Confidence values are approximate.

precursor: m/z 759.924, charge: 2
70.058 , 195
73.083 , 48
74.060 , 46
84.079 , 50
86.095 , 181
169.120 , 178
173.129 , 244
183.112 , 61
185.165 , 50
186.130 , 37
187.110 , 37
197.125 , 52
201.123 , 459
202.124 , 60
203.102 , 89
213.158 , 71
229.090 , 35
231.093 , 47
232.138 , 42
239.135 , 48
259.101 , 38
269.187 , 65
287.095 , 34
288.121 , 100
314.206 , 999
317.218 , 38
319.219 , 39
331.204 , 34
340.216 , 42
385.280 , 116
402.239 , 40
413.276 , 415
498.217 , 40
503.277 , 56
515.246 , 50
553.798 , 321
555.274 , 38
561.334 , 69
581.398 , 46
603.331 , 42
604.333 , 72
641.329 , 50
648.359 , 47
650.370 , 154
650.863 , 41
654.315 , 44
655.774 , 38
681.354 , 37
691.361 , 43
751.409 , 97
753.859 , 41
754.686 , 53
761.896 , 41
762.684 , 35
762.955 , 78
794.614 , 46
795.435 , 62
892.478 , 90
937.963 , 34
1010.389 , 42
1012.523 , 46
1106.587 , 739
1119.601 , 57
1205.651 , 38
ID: TVLVPVDFSSVSLR
ID confidence: 0.90
Monoisotopic mass: 1517.8453 Da
Species: Pseudomonas putida
Marked peaks:
m/z 561.334: y5
m/z 648.359: y6
m/z 795.435: y7
m/z 1106.587: y10
m/z 553.798: y10(2+)
m/z 1205.651: y11
m/z 603.331: y11(2+)
m/z 201.123: b2
m/z 314.206: b3
m/z 413.276: b4
m/z 650.863: y12-18(2+)
m/z 183.112: b2-18
m/z 74.060: a1
m/z 173.129: a2
m/z 385.280: a4
m/z 751.409: prec-17(2+)
m/z 185.165: internal VL-28
m/z 213.158: internal VL
m/z 86.095: immonium L/I
m/z 202.124: b2 M+1

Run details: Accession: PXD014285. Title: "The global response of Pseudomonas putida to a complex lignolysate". Species sampled: Pseudomonas putida KT2440. The protease here was trypsin. Tandem mass spectra were obtained on 6550 iFunnel Q-TOF LC/MS.